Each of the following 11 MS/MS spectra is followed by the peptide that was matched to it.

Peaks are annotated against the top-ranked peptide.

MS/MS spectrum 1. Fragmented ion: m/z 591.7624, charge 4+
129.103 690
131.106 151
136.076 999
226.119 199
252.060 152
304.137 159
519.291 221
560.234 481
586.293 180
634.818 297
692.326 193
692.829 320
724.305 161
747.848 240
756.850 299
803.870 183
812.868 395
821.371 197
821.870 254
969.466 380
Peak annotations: 519.291 -> y4; 969.466 -> y8; 634.818 -> y11^2 +GNK; 692.326 -> y12^2 +D; 756.850 -> y13^2 +E; 821.371 -> y14^2 +E; 560.234 -> b5; 747.848 -> y13-H2O^2; 812.868 -> y14-NH3^2; 226.119 -> b2-H2O; 136.076 -> imm. Y; 692.829 -> y12^2 M+1; 821.870 -> y14^2 M+1
Assignment: DKSNDYEEDGNKSSEFERKS (90%)
Monoisotopic mass: 2363.0149 Da
Precursor error: +2.3 ppm
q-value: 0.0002

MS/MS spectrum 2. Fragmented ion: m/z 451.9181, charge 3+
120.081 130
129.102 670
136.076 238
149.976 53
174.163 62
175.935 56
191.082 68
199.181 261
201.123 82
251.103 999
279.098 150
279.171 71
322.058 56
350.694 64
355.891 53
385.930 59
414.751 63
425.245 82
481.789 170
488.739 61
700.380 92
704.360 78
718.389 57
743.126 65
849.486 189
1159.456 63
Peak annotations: 279.171 -> y2 +FL; 849.486 -> y7; 425.245 -> y7^2; 481.789 -> y8^2 +I; 279.098 -> b2 +DY; 704.360 -> y6-NH3; 251.103 -> a2; 120.081 -> imm. F; 136.076 -> imm. Y
Assignment: DYIIKQGEKFL (90%)
Monoisotopic mass: 1352.7340 Da
Precursor error: -1.1 ppm
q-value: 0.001

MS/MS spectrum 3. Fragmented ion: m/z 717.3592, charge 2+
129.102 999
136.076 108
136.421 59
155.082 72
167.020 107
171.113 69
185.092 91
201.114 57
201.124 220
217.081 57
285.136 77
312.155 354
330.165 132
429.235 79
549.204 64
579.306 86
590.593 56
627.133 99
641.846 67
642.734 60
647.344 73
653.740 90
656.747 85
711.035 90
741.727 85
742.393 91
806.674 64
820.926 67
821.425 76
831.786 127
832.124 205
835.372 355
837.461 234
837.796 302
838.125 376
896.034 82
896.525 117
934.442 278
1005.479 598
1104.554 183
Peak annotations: 835.372 -> y7; 934.442 -> y8 +V; 1005.479 -> y9 +A; 1104.554 -> y10 +V; 217.081 -> b2 +DT; 330.165 -> b3 +I; 429.235 -> b4 +V; 312.155 -> b3-H2O
Assignment: DTIVAVC(+57.02)QTRAEA (90%)
Monoisotopic mass: 1432.6980 Da
Precursor error: +4.1 ppm
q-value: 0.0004

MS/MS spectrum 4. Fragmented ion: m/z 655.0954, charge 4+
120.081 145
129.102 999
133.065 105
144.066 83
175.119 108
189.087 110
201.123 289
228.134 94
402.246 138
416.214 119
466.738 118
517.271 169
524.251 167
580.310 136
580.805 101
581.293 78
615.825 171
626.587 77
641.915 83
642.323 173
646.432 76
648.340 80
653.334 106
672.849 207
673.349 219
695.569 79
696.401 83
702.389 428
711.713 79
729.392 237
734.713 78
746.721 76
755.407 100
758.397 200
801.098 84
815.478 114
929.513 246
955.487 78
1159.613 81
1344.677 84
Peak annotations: 175.119 -> y1 +R; 402.246 -> y3 +NI; 702.389 -> y6 +GKD; 815.478 -> y7 +L; 929.513 -> y8 +N; 1159.613 -> y10 +TE; 580.310 -> y10^2; 615.825 -> y11^2 +A; 1344.677 -> y12 +N; 672.849 -> y12^2; 729.392 -> y13^2 +I; 734.713 -> y20^3; 758.397 -> y21^3 +A; 801.098 -> y22^3 +K; 416.214 -> b4; 517.271 -> b5 +T; 466.738 -> b9^2; 524.251 -> b10^2 +D; 580.805 -> b11^2 +I; 189.087 -> a2; 228.134 -> int. IN; 673.349 -> y12^2 M+1
Assignment: DTKATTAKDDIINATENLGKDNIR (90%)
Monoisotopic mass: 2616.3355 Da
Precursor error: +6.5 ppm
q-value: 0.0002

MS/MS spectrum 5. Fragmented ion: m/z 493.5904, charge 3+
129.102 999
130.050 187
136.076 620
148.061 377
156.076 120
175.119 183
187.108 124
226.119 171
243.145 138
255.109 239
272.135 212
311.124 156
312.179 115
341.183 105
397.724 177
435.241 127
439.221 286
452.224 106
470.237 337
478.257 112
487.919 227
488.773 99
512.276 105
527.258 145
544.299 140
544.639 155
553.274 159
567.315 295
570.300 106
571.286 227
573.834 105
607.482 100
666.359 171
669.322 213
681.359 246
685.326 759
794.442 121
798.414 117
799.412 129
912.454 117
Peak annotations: 148.061 -> y1 +E; 311.124 -> y2 +Y; 439.221 -> y3 +K; 567.315 -> y4 +K; 681.359 -> y5 +N; 341.183 -> y5^2; 794.442 -> y6 +L; 397.724 -> y6^2; 272.135 -> b2 +DR; 470.237 -> b4 +PT; 571.286 -> b5 +T; 685.326 -> b6 +N; 798.414 -> b7 +L; 912.454 -> b8 +N; 666.359 -> b11^2 +KKY; 130.050 -> y1-H2O; 255.109 -> b2-NH3; 452.224 -> b4-H2O; 553.274 -> b5-H2O; 487.919 -> precursor-NH3^3; 243.145 -> int. NK; 136.076 -> imm. Y
Assignment: DRPTTNLNKKYE (99%)
Monoisotopic mass: 1477.7525 Da
Precursor error: -2.1 ppm
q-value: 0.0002

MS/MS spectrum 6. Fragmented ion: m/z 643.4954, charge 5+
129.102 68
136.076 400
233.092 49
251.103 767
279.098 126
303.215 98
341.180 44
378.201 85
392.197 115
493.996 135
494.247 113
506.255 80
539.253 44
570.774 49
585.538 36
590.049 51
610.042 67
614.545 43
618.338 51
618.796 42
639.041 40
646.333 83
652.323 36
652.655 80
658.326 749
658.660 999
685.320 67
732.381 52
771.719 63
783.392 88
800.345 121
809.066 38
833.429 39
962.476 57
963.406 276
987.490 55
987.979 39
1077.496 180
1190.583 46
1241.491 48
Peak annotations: 303.215 -> y2 +KR; 618.338 -> y4 +WE; 732.381 -> y5 +N; 833.429 -> y6 +T; 962.476 -> y7 +E; 1077.496 -> y8 +D; 539.253 -> y8^2; 1190.583 -> y9 +I; 658.326 -> y15^3; 771.719 -> y18^3 +PKD; 279.098 -> b2 +DY; 1241.491 -> b10; 251.103 -> a2; 341.180 -> int. PKD; 646.333 -> int. PRTYQ; 783.392 -> int. PRTYQH; 136.076 -> imm. Y; 658.660 -> y15^3 M+1
Assignment: DYYDSEQPKDPRTYQHIDETNWEKR (90%)
Monoisotopic mass: 3212.4435 Da
Precursor error: -0.9 ppm
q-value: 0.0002

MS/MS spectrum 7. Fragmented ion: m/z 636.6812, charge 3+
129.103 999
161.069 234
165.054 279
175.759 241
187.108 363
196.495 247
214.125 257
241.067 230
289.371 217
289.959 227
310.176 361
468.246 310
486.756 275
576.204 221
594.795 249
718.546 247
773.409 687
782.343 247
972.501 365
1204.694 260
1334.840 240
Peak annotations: 310.176 -> y2 +KY; 468.246 -> y4 +SA; 773.409 -> b7; 972.501 -> b9 +AQ; 486.756 -> b9^2
Assignment: DKVSTLEAQLLELSAKY (90%)
Monoisotopic mass: 1907.0252 Da
Precursor error: -1.8 ppm
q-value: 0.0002

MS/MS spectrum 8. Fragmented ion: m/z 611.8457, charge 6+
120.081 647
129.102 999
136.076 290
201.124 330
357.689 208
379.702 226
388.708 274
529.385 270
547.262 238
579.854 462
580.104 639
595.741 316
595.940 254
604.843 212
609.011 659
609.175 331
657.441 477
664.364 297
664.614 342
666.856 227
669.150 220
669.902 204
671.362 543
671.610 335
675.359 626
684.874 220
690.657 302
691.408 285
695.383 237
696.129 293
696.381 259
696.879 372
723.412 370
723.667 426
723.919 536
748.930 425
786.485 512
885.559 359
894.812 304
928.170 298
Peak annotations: 529.385 -> y4; 657.441 -> y5 +Q; 786.485 -> y6 +E; 885.559 -> y7 +V; 723.919 -> y12^2; 547.262 -> b4; 675.359 -> b5 +K; 388.708 -> b6^2 +T; 894.812 -> b22^3; 379.702 -> b6-H2O^2; 609.011 -> precursor-NH3^6; 120.081 -> imm. F; 609.175 -> precursor-NH3^6 M+1
Assignment: DRFQKTMSQLDKTSRRLKDISFVVEQKRLL (90%)
Monoisotopic mass: 3665.0199 Da
Precursor error: +2.9 ppm
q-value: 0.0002

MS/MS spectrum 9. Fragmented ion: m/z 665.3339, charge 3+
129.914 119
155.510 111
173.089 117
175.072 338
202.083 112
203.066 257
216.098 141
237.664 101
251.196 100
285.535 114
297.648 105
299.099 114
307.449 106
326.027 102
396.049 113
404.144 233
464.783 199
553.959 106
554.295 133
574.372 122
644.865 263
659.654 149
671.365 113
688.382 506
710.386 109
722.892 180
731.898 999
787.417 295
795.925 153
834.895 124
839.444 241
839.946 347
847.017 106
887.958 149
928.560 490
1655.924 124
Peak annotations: 928.560 -> y8; 464.783 -> y8^2; 644.865 -> y12^2; 688.382 -> y13^2 +S; 731.898 -> y14^2 +S; 795.925 -> y15^2 +Q; 839.444 -> y16^2 +S; 203.066 -> b2 +DS; 404.144 -> b4 +NS; 722.892 -> y14-H2O^2; 787.417 -> y15-NH3^2; 887.958 -> y17-NH3^2; 299.099 -> b3-H2O; 175.072 -> a2; 659.654 -> precursor-NH3^3; 202.083 -> int. SN; 216.098 -> int. SQ; 839.946 -> y16^2 M+1
Assignment: DSNSQSSGTTTPAKRLKTD (90%)
Monoisotopic mass: 1992.9712 Da
Precursor error: +4.3 ppm
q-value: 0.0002

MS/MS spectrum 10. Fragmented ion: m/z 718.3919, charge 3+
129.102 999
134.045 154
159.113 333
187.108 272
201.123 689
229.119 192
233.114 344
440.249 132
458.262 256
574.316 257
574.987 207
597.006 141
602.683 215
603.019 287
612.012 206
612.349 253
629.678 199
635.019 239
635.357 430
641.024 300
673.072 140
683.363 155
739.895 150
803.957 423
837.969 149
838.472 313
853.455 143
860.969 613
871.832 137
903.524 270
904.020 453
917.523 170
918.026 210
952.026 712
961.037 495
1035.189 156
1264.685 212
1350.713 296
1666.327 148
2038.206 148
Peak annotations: 134.045 -> y1 +D; 233.114 -> y2 +V; 229.119 -> b2 +DI; 458.262 -> b4 +KT; 803.957 -> b13^2; 860.969 -> b14^2 +N; 917.523 -> b15^2 +L; 961.037 -> b16^2 +S; 440.249 -> b4-H2O; 952.026 -> b16-H2O^2; 201.123 -> a2; 918.026 -> b15^2 M+1
Assignment: DIKTLPKKRTYFDNLSVD (90%)
Monoisotopic mass: 2152.1528 Da
Precursor error: +0.5 ppm
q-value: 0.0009

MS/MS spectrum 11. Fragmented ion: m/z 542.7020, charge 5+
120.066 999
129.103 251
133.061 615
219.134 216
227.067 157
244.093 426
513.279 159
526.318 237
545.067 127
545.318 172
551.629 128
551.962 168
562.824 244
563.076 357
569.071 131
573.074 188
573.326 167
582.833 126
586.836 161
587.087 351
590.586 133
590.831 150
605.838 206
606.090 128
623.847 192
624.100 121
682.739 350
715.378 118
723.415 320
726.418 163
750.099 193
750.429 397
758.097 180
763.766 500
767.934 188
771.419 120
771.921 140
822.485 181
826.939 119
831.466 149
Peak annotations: 120.066 -> y1 +T; 219.134 -> y2 +V; 244.093 -> b2 +DQ; 513.279 -> b4 +LR; 723.415 -> b6 +PL; 822.485 -> b7 +V; 767.934 -> b13^2; 763.766 -> b19^3; 227.067 -> b2-NH3
Assignment: DQLRPLVQLDKIDYKRLGHMAVT (90%)
Monoisotopic mass: 2708.4796 Da
Precursor error: -2.2 ppm
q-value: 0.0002

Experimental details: Derived from Trichoplusia ni. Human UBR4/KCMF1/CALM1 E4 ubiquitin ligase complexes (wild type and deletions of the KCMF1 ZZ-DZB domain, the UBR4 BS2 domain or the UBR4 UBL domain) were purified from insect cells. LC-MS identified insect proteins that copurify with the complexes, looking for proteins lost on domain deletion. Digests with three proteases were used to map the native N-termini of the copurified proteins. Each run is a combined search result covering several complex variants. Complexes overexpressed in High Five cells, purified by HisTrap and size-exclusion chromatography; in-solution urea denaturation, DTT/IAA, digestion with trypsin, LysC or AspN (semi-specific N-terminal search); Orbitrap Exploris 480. Conditions of this sample: strain: High Five cells; material: purified recombinant human UBR4/KCMF1/CALM1 complex with copurified insect proteins; extract: HisTrap affinity and size-exclusion purification. Protease: Asp-N. Peptides were fragmented with HCD and the spectra were recorded on Orbitrap Exploris 480.